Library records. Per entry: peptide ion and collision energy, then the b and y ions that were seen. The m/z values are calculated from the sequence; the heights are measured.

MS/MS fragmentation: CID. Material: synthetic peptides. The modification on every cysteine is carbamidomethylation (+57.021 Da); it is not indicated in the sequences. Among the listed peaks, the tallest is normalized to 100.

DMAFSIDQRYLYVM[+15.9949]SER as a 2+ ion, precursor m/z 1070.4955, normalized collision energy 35
peak 318.112 / 1 "b3+"; peak 391.194 / 1 "y3+"; peak 538.229 / 1 "y4+"; peak 637.297 / 2 "y5+"; peak 665.296 / 1 "b6+";
peak 680.838 / 58 "y10++"; peak 738.351 / 2 "y11++"; peak 780.323 / 3 "b7+"; peak 800.361 / 4 "y6+"; peak 838.409 / 1 "y13++";
peak 875.402 / 2 "b14++"; peak 908.382 / 2 "b8+"; peak 913.445 / 3 "y7+"; peak 947.462 / 6 "y15++"; peak 1012.982 / 100 "y16++";
peak 1076.508 / 2 "y8+"; peak 1227.546 / 2 "b10+"; peak 1340.630 / 4 "b11+"; peak 1360.668 / 3 "y10+"; peak 1475.695 / 2 "y11+";
peak 1503.694 / 3 "b12+"; peak 1602.762 / 5 "b13+"; peak 1965.872 / 3 "b16+"

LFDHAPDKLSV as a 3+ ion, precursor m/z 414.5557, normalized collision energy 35
peak 205.118 / 3 "y2+"; peak 257.126 / 5 "b4++"; peak 261.160 / 14 "b2+"; peak 292.645 / 15 "b5++"; peak 329.692 / 28 "y6++";
peak 365.211 / 11 "y7++"; peak 376.187 / 2 "b3+"; peak 398.685 / 1 "b7++"; peak 433.740 / 9 "y8++"; peak 446.297 / 1 "y4+";
peak 462.732 / 1 "b8++"; peak 491.254 / 91 "y9++"; peak 513.246 / 10 "b4+"; peak 519.274 / 3 "b9++"; peak 561.324 / 3 "y5+";
peak 562.790 / 7 "b10++"; peak 564.788 / 100 "y10++"; peak 584.283 / 9 "b5+"; peak 658.377 / 28 "y6+"; peak 729.414 / 4 "y7+"

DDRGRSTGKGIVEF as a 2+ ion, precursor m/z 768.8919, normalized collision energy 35
peak 387.162 / 2 "b3+"; peak 487.244 / 5 "b9++"; peak 507.281 / 3 "y4+"; peak 515.755 / 3 "b10++"; peak 564.303 / 3 "y5+";
peak 572.297 / 4 "b11++"; peak 575.814 / 1 "y11++"; peak 600.285 / 3 "b5+"; peak 621.831 / 7 "b12++"; peak 653.865 / 61 "y12++";
peak 686.352 / 33 "b13++"; peak 687.317 / 6 "b6+"; peak 692.398 / 1 "y6+"; peak 711.378 / 100 "y13++"; peak 749.419 / 2 "y7+";
peak 850.467 / 1 "y8+"; peak 937.499 / 2 "y9+"; peak 1150.621 / 3 "y11+"

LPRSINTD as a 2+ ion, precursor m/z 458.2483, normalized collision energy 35
peak 211.144 / 6 "b2+"; peak 235.092 / 58 "y2+"; peak 341.206 / 12 "b6++"; peak 349.135 / 15 "y3+"; peak 367.245 / 12 "b3+";
peak 391.730 / 73 "b7++"; peak 401.706 / 45 "y7++"; peak 549.251 / 3 "y5+"; peak 567.361 / 52 "b5+"; peak 681.404 / 100 "b6+";
peak 705.353 / 15 "y6+"; peak 782.452 / 15 "b7+"; peak 802.405 / 21 "y7+"

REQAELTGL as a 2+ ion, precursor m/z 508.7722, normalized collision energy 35
peak 189.123 / 39 "y2+"; peak 243.127 / 2 "b4++"; peak 286.151 / 1 "b2+"; peak 290.171 / 48 "y3+"; peak 364.190 / 2 "b6++";
peak 403.255 / 38 "y4+"; peak 414.210 / 6 "b3+"; peak 414.714 / 30 "b7++"; peak 443.225 / 29 "b8++"; peak 485.247 / 20 "b4+";
peak 532.298 / 6 "y5+"; peak 603.335 / 6 "y6+"; peak 614.289 / 43 "b5+"; peak 727.373 / 81 "b6+"; peak 731.393 / 2 "y7+";
peak 828.421 / 100 "b7+"; peak 885.442 / 32 "b8+"

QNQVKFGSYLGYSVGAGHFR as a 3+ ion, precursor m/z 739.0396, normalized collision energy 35
peak 243.109 / 4 "b2+"; peak 258.638 / 1 "y4++"; peak 294.156 / 2 "y5++"; peak 322.187 / 15 "y2+"; peak 371.167 / 4 "b3+";
peak 372.201 / 7 "y7++"; peak 373.203 / 3 "b6++"; peak 401.714 / 2 "b7++"; peak 415.717 / 6 "y8++"; peak 459.246 / 9 "y3+";
peak 470.236 / 8 "b4+"; peak 497.249 / 7 "y9++"; peak 516.268 / 37 "y4+"; peak 525.759 / 14 "y10++"; peak 526.762 / 5 "b9++";
peak 582.301 / 9 "y11++"; peak 583.304 / 9 "b10++"; peak 587.305 / 24 "y5+"; peak 598.331 / 5 "b5+"; peak 611.814 / 6 "b11++";
peak 644.326 / 100 "y6+"; peak 663.833 / 5 "y12++"; peak 693.346 / 7 "b12++"; peak 707.349 / 15 "y13++"; peak 743.395 / 11 "y7+";
peak 745.399 / 4 "b6+"; peak 786.396 / 6 "b14++"; peak 802.421 / 3 "b7+"; peak 809.394 / 22 "y15++"; peak 814.907 / 2 "b15++";
peak 830.427 / 48 "y8+"; peak 850.426 / 4 "b16++"; peak 873.442 / 30 "y16++"; peak 878.936 / 3 "b17++"; peak 889.453 / 3 "b8+";
peak 922.976 / 6 "y17++"; peak 947.466 / 8 "b18++"; peak 987.005 / 15 "y18++"; peak 993.490 / 18 "y9+"; peak 1021.000 / 5 "b19++";
peak 1044.026 / 3 "y19++"; peak 1050.512 / 34 "y10+"; peak 1052.516 / 12 "b9+"; peak 1163.596 / 5 "y11+"; peak 1165.600 / 3 "b10+";
peak 1222.621 / 4 "b11+"; peak 1472.717 / 2 "b13+"

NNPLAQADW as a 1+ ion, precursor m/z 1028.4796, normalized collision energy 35
peak 326.146 / 1 "b3+"; peak 439.230 / 5 "b4+"; peak 510.267 / 15 "b5+"; peak 519.220 / 8 "y4+"; peak 590.257 / 10 "y5+";
peak 638.326 / 27 "b6+"; peak 709.363 / 51 "b7+"; peak 800.394 / 100 "y7+"; peak 824.390 / 65 "b8+"; peak 914.437 / 5 "y8+"

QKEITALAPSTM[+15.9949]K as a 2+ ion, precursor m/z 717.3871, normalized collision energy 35
peak 482.228 / 25 "y4+"; peak 579.281 / 100 "y5+"; peak 644.334 / 6 "b12++"; peak 650.318 / 81 "y6+"; peak 653.358 / 19 "y12++";
peak 763.402 / 38 "y7+"; peak 784.456 / 19 "b7+"; peak 834.439 / 31 "y8+"; peak 855.493 / 31 "b8+"; peak 935.487 / 56 "y9+";
peak 1048.571 / 25 "y10+"; peak 1177.613 / 31 "y11+"

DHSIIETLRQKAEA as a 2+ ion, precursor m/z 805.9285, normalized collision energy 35
peak 253.093 / 14 "b2+"; peak 340.125 / 11 "b3+"; peak 398.695 / 2 "b7++"; peak 418.230 / 8 "y4+"; peak 453.209 / 12 "b4+";
peak 523.285 / 2 "y9++"; peak 533.288 / 2 "b9++"; peak 546.288 / 10 "y5+"; peak 566.293 / 11 "b5+"; peak 579.828 / 5 "y10++";
peak 597.317 / 7 "b10++"; peak 636.370 / 19 "y11++"; peak 661.365 / 42 "b11++"; peak 679.886 / 19 "y12++"; peak 695.336 / 17 "b6+";
peak 696.883 / 67 "b12++"; peak 702.389 / 18 "y6+"; peak 748.415 / 88 "y13++"; peak 761.405 / 100 "b13++"; peak 796.384 / 57 "b7+";
peak 815.473 / 7 "y7+"; peak 909.468 / 6 "b8+"; peak 916.521 / 26 "y8+"; peak 1045.564 / 37 "y9+"; peak 1065.569 / 15 "b9+";
peak 1158.648 / 38 "y10+"; peak 1193.627 / 6 "b10+"; peak 1271.732 / 17 "y11+"; peak 1321.722 / 1 "b11+"; peak 1358.764 / 18 "y12+"

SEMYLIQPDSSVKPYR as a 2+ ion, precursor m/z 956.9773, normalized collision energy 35
peak 348.122 / 3 "b3+"; peak 435.235 / 14 "y3+"; peak 476.248 / 1 "y8++"; peak 511.186 / 5 "b4+"; peak 524.775 / 3 "y9++";
peak 563.330 / 7 "y4+"; peak 588.804 / 1 "y10++"; peak 624.270 / 14 "b5+"; peak 645.346 / 2 "y11++"; peak 662.398 / 2 "y5+";
peak 701.888 / 4 "y12++"; peak 737.354 / 10 "b6+"; peak 749.430 / 3 "y6+"; peak 783.420 / 7 "y13++"; peak 836.462 / 24 "y7+";
peak 848.940 / 9 "y14++"; peak 865.412 / 5 "b7+"; peak 1048.542 / 100 "y9+"; peak 1077.492 / 1 "b9+"; peak 1176.601 / 41 "y10+";
peak 1289.685 / 22 "y11+"; peak 1350.625 / 2 "b12+"; peak 1402.769 / 7 "y12+"; peak 1478.720 / 2 "b13+"

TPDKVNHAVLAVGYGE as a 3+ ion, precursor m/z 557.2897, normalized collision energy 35
peak 205.082 / 17 "y2+"; peak 368.145 / 5 "y3+"; peak 396.704 / 1 "b7++"; peak 425.167 / 12 "y4+"; peak 432.222 / 6 "b8++";
peak 481.756 / 6 "b9++"; peak 508.264 / 19 "y10++"; peak 524.235 / 5 "y5+"; peak 538.298 / 5 "b10++"; peak 573.817 / 9 "b11++";
peak 595.272 / 1 "y6+"; peak 623.351 / 27 "b12++"; peak 651.862 / 24 "b13++"; peak 733.394 / 100 "b14++"; peak 761.904 / 95 "b15++"

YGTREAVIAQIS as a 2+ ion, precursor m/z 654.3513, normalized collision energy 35
peak 219.134 / 5 "y2+"; peak 221.092 / 5 "b2+"; peak 418.230 / 10 "y4+"; peak 481.259 / 14 "b9++"; peak 531.314 / 14 "y5+";
peak 545.288 / 71 "b10++"; peak 601.830 / 100 "b11++"; peak 701.419 / 67 "y7+"; peak 777.389 / 24 "b7+"; peak 830.462 / 14 "y8+";
peak 890.473 / 43 "b8+"; peak 961.510 / 43 "b9+"; peak 1089.569 / 29 "b10+"

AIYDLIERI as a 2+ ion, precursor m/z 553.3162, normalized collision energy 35
peak 185.128 / 7 "b2+"; peak 288.203 / 10 "y2+"; peak 348.192 / 5 "b3+"; peak 417.246 / 21 "y3+"; peak 461.256 / 23 "y7++";
peak 463.219 / 6 "b4+"; peak 487.769 / 100 "b8++"; peak 530.330 / 31 "y4+"; peak 576.303 / 16 "b5+"; peak 643.414 / 7 "y5+";
peak 689.387 / 14 "b6+"; peak 758.441 / 12 "y6+"; peak 818.429 / 7 "b7+"; peak 921.504 / 31 "y7+"; peak 974.531 / 20 "b8+"